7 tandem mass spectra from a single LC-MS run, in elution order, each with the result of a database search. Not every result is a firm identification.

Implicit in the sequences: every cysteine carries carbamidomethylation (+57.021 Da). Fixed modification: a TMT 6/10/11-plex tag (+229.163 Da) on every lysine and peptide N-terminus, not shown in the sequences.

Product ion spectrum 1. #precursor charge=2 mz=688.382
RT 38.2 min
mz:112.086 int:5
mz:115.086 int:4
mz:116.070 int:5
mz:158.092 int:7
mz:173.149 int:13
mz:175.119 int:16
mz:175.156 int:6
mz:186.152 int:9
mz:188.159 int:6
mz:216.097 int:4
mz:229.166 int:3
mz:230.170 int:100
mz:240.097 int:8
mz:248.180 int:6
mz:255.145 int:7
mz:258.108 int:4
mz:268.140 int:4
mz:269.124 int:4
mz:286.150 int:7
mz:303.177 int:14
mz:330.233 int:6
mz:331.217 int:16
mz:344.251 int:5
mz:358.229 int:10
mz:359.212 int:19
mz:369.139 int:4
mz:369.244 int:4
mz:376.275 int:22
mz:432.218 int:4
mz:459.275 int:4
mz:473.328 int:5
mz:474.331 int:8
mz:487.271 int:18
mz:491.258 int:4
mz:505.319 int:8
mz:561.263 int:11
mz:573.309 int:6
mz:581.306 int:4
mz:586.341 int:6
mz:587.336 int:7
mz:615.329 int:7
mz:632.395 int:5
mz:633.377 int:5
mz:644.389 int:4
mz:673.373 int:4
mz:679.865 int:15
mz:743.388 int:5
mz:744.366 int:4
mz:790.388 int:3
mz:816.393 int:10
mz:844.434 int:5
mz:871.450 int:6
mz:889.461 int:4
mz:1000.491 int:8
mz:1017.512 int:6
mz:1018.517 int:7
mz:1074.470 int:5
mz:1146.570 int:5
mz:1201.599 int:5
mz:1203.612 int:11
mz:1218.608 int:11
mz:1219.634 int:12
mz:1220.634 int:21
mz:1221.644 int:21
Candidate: QQ(+0.98)QQQQ(+0.98)K - 55% / Q(+0.98)QQQQQ(+0.98)K - 45%
Explained peaks (best match):
230.170 → tag ion
376.275 → y1
487.271 → b2
679.865 → precursor-NH3(2+)
358.229 → b1
1000.491 → b6
505.319 → y2
587.336 → a3
615.329 → b3
871.450 → b5
330.233 → a1
743.388 → b4
633.377 → y3
459.275 → a2

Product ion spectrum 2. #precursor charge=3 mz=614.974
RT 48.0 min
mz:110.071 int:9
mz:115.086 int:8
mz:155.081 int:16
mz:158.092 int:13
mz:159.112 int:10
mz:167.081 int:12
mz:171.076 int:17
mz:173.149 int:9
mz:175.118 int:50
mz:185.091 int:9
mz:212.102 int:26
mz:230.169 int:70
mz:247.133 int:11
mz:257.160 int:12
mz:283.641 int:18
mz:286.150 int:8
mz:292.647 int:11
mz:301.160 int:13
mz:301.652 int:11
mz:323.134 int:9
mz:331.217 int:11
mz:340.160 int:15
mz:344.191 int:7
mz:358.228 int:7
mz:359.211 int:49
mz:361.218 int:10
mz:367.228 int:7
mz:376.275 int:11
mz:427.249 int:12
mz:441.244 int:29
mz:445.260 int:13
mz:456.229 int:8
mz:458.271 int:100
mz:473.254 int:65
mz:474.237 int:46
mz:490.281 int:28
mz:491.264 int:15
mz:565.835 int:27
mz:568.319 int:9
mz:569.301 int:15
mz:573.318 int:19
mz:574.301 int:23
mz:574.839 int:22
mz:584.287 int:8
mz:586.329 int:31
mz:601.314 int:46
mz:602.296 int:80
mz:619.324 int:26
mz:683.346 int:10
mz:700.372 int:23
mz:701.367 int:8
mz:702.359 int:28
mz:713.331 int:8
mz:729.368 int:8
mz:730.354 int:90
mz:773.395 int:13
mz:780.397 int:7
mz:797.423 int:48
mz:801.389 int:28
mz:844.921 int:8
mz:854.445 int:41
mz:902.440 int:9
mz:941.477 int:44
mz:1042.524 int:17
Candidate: EN(+0.98)QQATSGPNQPSVR - 40% / ENQQ(+0.98)ATSGPNQPSVR - 30% / ENQ(+0.98)QATSGPNQPSVR - 25%
Explained peaks (best match):
458.271 → y4
730.354 → b4
602.296 → b3
230.169 → tag ion
175.118 → y1
359.211 → b1
797.423 → y7
474.237 → b2
941.477 → y9
854.445 → y8
586.329 → y5
441.244 → y4-NH3
801.389 → b5
702.359 → a4
212.102 → internal-PN
700.372 → y6
574.301 → a3
1042.524 → y10
155.081 → internal-GP
340.160 → internal-PNQ
569.301 → y5-NH3
158.092 → y1-NH3
773.395 → a5
167.081 → internal-PS-H2O
257.160 → y2-NH3
331.217 → a1
361.218 → y3
683.346 → y6-NH3
568.319 → y5-H2O
902.440 → b6
185.091 → internal-PS
584.287 → b3-H2O
713.331 → b4-NH3
456.229 → b2-H2O
344.191 → y3-NH3
780.397 → y7-NH3

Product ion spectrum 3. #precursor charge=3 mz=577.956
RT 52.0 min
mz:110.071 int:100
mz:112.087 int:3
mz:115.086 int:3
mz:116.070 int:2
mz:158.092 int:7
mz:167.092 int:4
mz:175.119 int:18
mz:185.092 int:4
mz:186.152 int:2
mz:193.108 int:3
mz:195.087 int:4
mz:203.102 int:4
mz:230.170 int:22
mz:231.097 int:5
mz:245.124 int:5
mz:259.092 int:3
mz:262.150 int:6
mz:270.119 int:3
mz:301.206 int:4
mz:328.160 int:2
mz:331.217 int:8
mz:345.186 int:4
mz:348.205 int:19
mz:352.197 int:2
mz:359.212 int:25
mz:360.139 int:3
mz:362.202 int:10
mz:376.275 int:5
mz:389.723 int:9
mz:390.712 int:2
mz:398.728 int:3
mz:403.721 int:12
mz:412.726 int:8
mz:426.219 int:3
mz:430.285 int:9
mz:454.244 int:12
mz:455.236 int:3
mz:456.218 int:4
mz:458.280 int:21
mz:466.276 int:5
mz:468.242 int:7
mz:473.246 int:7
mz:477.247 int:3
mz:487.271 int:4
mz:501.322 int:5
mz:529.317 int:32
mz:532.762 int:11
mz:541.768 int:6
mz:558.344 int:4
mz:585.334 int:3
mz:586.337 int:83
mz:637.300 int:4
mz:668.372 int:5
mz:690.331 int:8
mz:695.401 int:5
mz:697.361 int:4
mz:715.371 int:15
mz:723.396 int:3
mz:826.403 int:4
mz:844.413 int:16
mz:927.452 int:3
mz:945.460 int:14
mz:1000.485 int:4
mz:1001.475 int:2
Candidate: EVAGHTEQ(+0.98)LQM(+15.99)SR - 80% / EVAGHTEQLQ(+0.98)M(+15.99)SR - 15%
Explained peaks (best match):
110.071 → imm H
586.337 → b4
529.317 → b3
359.212 → b1
230.170 → tag ion
458.280 → b2
175.119 → y1
844.413 → y7-CH4SO
715.371 → y6-CH4SO
945.460 → y8-CH4SO
403.721 → b6-H2O(2+)
532.762 → b8-H2O(2+)
362.202 → b5(2+)
430.285 → a2
412.726 → b6(2+)
331.217 → a1
158.092 → y1-NH3
473.246 → y4-CH4SO
468.242 → b7-H2O(2+)
541.768 → b8(2+)
262.150 → y2
501.322 → a3
231.097 → internal-TE
695.401 → a5
245.124 → y2-NH3
345.186 → y3-CH4SO
167.092 → internal-GH-CO
558.344 → a4
195.087 → internal-GH
203.102 → internal-TE-CO
360.139 → internal-TEQ(+0.98)
723.396 → b5
477.247 → b7(2+)
112.087 → imm R-NH3
259.092 → internal-EQ(+0.98)

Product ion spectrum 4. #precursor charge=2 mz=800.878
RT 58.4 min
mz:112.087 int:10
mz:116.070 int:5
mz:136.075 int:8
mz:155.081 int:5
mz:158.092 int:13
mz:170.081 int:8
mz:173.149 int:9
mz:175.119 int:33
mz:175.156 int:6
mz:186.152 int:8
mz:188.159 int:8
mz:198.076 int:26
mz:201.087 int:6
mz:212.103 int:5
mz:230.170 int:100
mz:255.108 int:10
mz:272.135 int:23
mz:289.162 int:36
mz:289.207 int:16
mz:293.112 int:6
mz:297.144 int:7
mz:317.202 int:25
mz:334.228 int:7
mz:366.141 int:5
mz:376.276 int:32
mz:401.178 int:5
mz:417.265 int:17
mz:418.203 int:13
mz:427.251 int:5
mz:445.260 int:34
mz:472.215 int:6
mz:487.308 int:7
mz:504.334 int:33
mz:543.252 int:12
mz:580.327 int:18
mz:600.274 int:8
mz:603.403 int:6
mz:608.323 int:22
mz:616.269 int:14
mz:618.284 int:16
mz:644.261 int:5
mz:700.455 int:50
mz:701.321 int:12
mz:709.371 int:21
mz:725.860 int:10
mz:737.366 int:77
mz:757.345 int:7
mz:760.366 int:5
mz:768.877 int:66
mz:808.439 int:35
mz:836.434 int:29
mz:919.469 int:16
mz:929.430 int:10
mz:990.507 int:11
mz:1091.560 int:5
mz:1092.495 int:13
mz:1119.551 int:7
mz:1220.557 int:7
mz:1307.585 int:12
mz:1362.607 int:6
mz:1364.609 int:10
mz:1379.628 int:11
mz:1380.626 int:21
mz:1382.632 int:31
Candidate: SQYEVM(+15.99)AEQ(+0.98)NR - 98%
PTMs: oxidation on M6 and deamidation on Q9
Share of listed intensity explained: 64%
Explained peaks:
230.170 → tag ion
737.366 → b4
768.877 → precursor-CH4SO(2+)
289.162 → y2
808.439 → a5
445.260 → b2
175.119 → y1
836.434 → b5
317.202 → b1
272.135 → y2-NH3
608.323 → b3
709.371 → a4
580.327 → a3
417.265 → a2
919.469 → b6-CH4SO
618.284 → y5
289.207 → a1
418.203 → y3
1092.495 → y9-CH4SO
158.092 → y1-NH3
701.321 → y6-CH4SO
990.507 → b7-CH4SO
929.430 → y8-CH4SO
112.087 → imm R-NH3
136.075 → imm Y
600.274 → y5-H2O
1119.551 → b8-CH4SO
1220.557 → y10-CH4SO
427.251 → b2-H2O
401.178 → y3-NH3

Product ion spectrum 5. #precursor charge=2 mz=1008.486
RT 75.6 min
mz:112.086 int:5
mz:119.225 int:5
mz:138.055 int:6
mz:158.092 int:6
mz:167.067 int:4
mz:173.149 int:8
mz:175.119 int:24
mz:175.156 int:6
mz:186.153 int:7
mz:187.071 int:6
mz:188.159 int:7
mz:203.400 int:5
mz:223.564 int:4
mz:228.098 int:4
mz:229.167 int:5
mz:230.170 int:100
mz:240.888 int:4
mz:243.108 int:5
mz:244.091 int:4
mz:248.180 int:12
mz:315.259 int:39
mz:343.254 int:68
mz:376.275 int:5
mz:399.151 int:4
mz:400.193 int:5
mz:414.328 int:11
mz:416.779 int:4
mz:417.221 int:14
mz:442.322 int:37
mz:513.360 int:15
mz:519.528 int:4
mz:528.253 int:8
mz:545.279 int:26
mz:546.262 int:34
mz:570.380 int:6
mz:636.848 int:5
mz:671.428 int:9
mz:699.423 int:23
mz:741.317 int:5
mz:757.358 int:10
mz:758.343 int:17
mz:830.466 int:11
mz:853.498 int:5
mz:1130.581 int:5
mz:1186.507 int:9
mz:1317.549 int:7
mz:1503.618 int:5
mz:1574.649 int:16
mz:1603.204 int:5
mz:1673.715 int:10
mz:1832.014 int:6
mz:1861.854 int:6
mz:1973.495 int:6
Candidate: LVAGEMGQNEPDQ(+0.98)GGQR - 50% / LVAGEMGQN(+0.98)EPDQGGQR - 25% / LVAGEMGQ(+0.98)NEPDQGGQR - 15%
Explained peaks (best match):
230.170 → tag ion
343.254 → b1
315.259 → a1
442.322 → b2
546.262 → y5
175.119 → y1
699.423 → b5
758.343 → y7
1574.649 → y15
513.360 → b3
417.221 → y4
414.328 → a2
830.466 → b6
1673.715 → y16
671.428 → a5
1186.507 → y11
1317.549 → y12
187.071 → internal-GE
570.380 → b4
158.092 → y1-NH3
400.193 → y4-NH3
1503.618 → y14
243.108 → internal-QN
741.317 → y7-NH3
112.086 → imm R-NH3
399.151 → internal-PDQ(+0.98)G
244.091 → internal-NE

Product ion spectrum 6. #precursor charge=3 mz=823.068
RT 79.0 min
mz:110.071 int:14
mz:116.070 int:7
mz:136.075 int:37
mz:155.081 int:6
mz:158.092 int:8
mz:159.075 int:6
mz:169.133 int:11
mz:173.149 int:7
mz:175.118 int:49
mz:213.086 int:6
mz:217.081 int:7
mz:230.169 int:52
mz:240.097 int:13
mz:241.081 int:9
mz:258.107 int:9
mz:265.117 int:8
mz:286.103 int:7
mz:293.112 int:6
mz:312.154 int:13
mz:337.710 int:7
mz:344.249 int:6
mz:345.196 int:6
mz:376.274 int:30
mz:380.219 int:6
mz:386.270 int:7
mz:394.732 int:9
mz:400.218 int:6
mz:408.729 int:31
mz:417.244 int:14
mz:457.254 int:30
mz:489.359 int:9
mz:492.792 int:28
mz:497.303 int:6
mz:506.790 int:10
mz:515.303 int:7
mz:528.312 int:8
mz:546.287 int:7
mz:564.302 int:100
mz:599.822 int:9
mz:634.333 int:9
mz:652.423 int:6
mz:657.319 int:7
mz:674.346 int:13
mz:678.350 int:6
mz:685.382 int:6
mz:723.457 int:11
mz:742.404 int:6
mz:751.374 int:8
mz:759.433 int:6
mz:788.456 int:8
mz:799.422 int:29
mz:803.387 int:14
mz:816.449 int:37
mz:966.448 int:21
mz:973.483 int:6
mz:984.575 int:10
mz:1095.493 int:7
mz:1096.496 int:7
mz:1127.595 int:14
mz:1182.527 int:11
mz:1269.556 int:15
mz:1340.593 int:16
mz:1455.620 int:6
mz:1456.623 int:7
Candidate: RQTSGGPVDASSEYQ(+0.98)QELER - 98%
PTMs: deamidation on Q15
Share of listed intensity explained: 75%
Explained peaks:
564.302 → b9(2+)
230.169 → tag ion
175.118 → y1
816.449 → b6
136.075 → imm Y
408.729 → b6(2+)
457.254 → b7(2+)
799.422 → b6-NH3
966.448 → y7
1340.593 → y11
1269.556 → y10
1127.595 → b9
803.387 → y6
417.244 → y3
674.346 → y5
312.154 → internal-PVD
1182.527 → y9
506.790 → b8(2+)
258.107 → internal-Q(+0.98)Q
599.822 → b10(2+)
634.333 → b11-H2O(2+)
788.456 → a6
158.092 → y1-NH3
751.374 → b13(2+)
265.117 → internal-EY-CO
657.319 → y5-NH3
1096.496 → y8 iso1
386.270 → b1
1095.493 → y8
546.287 → y4
217.081 → internal-SE
1456.623 → y12 iso1
293.112 → internal-EY
685.382 → b4-NH3
155.081 → internal-GP
742.404 → b5-NH3
497.303 → b2-NH3
159.075 → internal-AS
400.218 → y3-NH3
380.219 → b5(2+)
759.433 → b5
1455.620 → y12

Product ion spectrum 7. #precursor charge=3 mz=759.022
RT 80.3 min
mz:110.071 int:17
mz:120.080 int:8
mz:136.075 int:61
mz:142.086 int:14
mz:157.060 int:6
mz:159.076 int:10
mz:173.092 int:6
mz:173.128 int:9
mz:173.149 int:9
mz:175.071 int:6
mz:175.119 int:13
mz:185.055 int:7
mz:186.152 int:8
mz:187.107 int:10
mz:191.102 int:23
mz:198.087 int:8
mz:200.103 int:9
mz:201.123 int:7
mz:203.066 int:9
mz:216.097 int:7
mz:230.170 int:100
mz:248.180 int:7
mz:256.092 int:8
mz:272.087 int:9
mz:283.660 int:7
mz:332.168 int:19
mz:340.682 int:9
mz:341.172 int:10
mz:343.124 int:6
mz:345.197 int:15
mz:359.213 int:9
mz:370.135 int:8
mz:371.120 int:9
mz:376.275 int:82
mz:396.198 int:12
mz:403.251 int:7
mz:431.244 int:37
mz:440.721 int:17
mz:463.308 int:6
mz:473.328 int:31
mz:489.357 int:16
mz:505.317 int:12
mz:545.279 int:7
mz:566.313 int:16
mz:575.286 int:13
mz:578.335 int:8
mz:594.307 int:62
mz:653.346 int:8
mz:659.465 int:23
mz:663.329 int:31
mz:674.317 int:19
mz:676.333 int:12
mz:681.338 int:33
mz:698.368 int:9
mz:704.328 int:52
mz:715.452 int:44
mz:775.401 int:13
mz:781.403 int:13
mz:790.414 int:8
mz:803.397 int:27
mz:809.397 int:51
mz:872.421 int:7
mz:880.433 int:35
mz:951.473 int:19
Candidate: GGSYSQAASSN(+0.98)SAQGSDVSLTA - 70% / GGSYSQAASSNSAQ(+0.98)GSDVSLTA - 15%
Explained peaks (best match):
230.170 → tag ion
594.307 → b4
136.075 → imm Y
809.397 → b6
431.244 → b3
880.433 → b7
681.338 → b5
663.329 → b5-H2O
191.102 → y2
951.473 → b8
566.313 → a4
781.403 → a6
653.346 → a5
403.251 → a3
173.092 → y2-H2O

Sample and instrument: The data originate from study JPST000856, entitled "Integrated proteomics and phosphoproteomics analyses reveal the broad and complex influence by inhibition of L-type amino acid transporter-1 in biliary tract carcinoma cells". Biological source: Homo sapiens. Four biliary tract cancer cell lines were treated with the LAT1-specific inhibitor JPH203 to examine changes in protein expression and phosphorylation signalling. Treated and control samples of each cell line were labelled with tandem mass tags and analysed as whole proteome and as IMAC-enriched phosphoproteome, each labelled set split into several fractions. Experimental condition: strain: HuCCT1; material: biliary tract cancer cells; extract: whole proteome. enzyme=trypsin. What were the spectra measured on? Q Exactive.